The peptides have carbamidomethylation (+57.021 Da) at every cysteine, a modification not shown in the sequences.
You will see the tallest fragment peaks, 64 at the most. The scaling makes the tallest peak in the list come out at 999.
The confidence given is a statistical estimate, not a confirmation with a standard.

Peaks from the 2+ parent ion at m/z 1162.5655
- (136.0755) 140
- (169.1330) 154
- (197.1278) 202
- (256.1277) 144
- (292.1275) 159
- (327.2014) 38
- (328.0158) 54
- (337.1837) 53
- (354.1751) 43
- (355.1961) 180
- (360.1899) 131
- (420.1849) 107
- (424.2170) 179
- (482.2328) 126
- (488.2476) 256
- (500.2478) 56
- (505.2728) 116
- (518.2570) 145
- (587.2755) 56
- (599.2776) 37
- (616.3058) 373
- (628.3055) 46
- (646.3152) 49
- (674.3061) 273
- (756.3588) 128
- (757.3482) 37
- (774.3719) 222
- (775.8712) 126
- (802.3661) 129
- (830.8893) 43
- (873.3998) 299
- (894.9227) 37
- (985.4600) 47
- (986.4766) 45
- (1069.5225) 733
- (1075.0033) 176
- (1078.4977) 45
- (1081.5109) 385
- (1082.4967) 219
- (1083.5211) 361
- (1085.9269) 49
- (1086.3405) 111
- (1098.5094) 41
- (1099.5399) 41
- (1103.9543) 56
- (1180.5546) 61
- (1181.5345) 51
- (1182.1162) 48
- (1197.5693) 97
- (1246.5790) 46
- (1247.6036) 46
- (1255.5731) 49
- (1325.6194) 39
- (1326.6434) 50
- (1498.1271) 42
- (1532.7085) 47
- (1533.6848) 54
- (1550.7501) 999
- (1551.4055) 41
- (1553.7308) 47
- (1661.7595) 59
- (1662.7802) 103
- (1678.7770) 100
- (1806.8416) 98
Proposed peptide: SAPVYQQPQQQPVAQSYGGYK
Confidence: 99%
Modifications: none
Theoretical neutral mass: 2323.1233 Da
Precursor mass error: -3.0 ppm
Bond coverage: 14 of 20
Taxon: Homo sapiens
Residues the ladder does not order: S1-A2, P8-Q9, P12-V13, G18-K21
What each peak is:
- imm(Y), 136.0755
- internal PV-CO, 169.1330
- internal PV, 197.1278
- b3+, 256.1277
- internal YQ, 292.1275
- a4+, 327.2014
- b4-H2O+, 337.1837
- internal QQP, 354.1751
- b4+, 355.1961
- internal PVY, 360.1899
- internal YQQ, 420.1849
- y4+, 424.2170
- internal QQPQ, 482.2328
- internal PVYQ, 488.2476
- b5-H2O+, 500.2478
- b5+, 518.2570
- y5+, 587.2755
- internal PVYQQ, 616.3058
- b6-H2O+, 628.3055
- b6+, 646.3152
- y6+, 674.3061
- b7-H2O+, 756.3588
- b7-NH3+, 757.3482
- b7+, 774.3719
- y14++, 775.8712
- y7+, 802.3661
- y15-H2O++, 830.8893
- y8+, 873.3998
- y16-H2O++, 894.9227
- y17++, 985.4600
- y10+, 1069.5225
- y19-NH3++, 1075.0033
- y19++, 1083.5211
- y11-NH3+, 1180.5546
- y11+, 1197.5693
- b11+, 1255.5731
- y12+, 1325.6194
- y14-H2O+, 1532.7085
- y14+, 1550.7501
- y15-NH3+, 1661.7595
- y15+, 1678.7770
- y16+, 1806.8416

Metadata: Taxon: Homo sapiens. The sample: material: cultured cells; method: SILAC triplex (light, medium, heavy), Q Exactive HCD DDA; mixed cell types: embryonic stem cells, embryonic stem cell-derived MSC, bone marrow-derived MSC; extract: nuclear protein fraction; fraction: 11. Fragmentation technique: HCD.